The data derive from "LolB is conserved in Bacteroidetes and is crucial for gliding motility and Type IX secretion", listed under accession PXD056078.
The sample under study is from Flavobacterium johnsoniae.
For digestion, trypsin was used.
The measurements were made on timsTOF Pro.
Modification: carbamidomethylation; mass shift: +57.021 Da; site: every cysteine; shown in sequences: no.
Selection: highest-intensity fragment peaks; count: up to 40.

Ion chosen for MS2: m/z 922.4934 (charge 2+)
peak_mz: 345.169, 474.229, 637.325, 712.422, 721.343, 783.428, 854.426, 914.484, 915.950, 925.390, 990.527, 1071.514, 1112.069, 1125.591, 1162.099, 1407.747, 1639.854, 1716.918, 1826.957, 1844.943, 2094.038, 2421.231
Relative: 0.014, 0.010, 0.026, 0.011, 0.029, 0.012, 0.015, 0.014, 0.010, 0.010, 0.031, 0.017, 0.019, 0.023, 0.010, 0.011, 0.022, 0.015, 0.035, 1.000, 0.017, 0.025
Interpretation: LIDQLEAAGIVGPFEGSK (prob. 60%) / another sequence or form (prob. 40%)
Measured neutral mass: 1842.972 Da
What each peak is:
mz,ion
721.343,y7
783.428,b7
990.527,y10
1407.747,b14-NH3